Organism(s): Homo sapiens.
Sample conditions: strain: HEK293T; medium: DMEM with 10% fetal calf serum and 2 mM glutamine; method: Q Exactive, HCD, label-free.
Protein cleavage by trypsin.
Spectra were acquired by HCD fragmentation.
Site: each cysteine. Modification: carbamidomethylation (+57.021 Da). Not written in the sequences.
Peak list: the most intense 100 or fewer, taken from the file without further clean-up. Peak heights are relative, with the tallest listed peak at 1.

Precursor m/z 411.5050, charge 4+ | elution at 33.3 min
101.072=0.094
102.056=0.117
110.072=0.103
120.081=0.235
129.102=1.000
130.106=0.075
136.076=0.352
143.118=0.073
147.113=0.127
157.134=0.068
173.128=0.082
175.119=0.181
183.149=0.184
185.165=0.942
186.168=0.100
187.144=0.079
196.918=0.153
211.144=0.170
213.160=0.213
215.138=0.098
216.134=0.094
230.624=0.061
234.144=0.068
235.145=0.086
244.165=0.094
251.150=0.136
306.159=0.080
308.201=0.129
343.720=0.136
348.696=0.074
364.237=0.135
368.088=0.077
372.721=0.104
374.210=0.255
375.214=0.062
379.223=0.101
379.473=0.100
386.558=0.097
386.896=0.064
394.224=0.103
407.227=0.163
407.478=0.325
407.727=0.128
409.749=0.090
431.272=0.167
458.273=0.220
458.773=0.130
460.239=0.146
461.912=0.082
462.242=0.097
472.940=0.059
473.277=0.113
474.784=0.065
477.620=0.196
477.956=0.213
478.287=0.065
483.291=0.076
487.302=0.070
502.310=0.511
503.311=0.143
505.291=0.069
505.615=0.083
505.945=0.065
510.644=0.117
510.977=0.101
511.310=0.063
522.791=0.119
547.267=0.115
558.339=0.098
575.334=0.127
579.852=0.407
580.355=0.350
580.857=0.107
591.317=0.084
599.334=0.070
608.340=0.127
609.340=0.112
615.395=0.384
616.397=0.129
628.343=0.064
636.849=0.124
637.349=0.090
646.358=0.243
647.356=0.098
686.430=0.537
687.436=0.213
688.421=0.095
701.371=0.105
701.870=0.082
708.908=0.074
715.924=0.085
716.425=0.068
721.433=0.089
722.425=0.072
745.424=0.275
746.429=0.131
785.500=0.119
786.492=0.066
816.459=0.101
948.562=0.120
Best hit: IVGSKPLYVALAQRK
Confidence in the match: 99%
PTMs: none
Precursor mass error: -1.3 ppm
From protein: Polyadenylate-binding protein 4 (PABPC4, Q13310)
Position in protein: 357-371
Residues the ladder does not order: G3-K5, P6-L7, Q13-R14
Explained peaks: 101.072 -> Imm-Q | 129.102 -> y1-H2O | 130.106 -> y1-H2O iso1 | 136.076 -> Imm-Y | 147.113 -> y1 | 185.165 -> a2 | 186.168 -> a2 iso1 | 213.160 -> b2 | 308.201 -> y5^2 | 343.720 -> y6^2 | 374.210 -> int. PLY | 375.214 -> int. PLY iso1 | 431.272 -> y3 | 473.277 -> int. PLYV | 474.784 -> y8^2 | 477.620 -> y13^3 | 477.956 -> y13^3 iso1 | 478.287 -> y13^3 iso2 | 502.310 -> y4 | 503.311 -> y4 iso1 | 510.644 -> y14^3 | 510.977 -> y14^3 iso1 | 511.310 -> y14^3 iso2 | 579.852 -> y10^2 | 580.355 -> y10^2 iso1 | 580.857 -> y10^2 iso2 | 615.395 -> y5 | 616.397 -> y5 iso1 | 686.430 -> y6 | 687.436 -> y6 iso1 | 715.924 -> y13^2 | 716.425 -> y13^2 iso1 | 785.500 -> y7 | 948.562 -> y8